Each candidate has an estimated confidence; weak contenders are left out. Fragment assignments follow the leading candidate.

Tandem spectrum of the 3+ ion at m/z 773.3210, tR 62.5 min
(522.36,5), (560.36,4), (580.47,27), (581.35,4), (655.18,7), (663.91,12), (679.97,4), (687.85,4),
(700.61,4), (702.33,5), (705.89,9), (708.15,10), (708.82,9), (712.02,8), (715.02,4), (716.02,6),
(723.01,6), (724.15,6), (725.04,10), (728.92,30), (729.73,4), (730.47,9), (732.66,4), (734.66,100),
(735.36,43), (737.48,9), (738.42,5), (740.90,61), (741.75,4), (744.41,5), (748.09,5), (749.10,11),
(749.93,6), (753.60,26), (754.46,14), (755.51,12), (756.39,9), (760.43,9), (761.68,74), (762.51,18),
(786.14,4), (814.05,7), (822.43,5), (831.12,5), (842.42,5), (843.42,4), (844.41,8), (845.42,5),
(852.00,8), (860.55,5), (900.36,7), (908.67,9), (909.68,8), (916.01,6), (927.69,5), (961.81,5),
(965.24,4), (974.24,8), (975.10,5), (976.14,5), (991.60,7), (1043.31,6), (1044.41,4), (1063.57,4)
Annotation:
| m/z | ion |
|---|---|
| 740.90 | p-H3PO4^3 |
| 728.92 | b_11-H2O^2 |
| 580.47 | y_10^2 or b_8^2 |
| 663.91 | y_11^2 |
| 730.47 | y_6 |
| 844.41 | y_7 |
| 991.60 | y_8 |
| 845.42 | y_7 iso1 |
Proposed sequence: ETRHS(+79.97)WDS(+79.97)PAFNNDVVQR
Conf.: tentative
Also possible: ET(+79.97)RHSWDS(+79.97)PAFNNDVVQR, doubtful
These differ only in where the modification sits.
Protein: IQ motif and SEC7 domain-containing protein 2 (Iqsec2, Q5DU25) | Species: Mus musculus | Measured neutral mass: 2316.941 Da

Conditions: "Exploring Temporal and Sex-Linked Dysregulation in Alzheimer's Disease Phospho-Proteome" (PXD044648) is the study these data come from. Origin (species): Mus musculus. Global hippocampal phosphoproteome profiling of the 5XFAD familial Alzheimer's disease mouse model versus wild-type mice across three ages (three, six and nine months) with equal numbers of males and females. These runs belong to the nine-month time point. Sample details: material: hippocampus; time: 9 months of age; extract: TiO2-enriched phosphopeptides. The proteins had been digested by trypsin. Fragment spectra were generated by CID and measured on LTQ Orbitrap Elite. The fragment scans are low resolution (about ±0.5 m/z).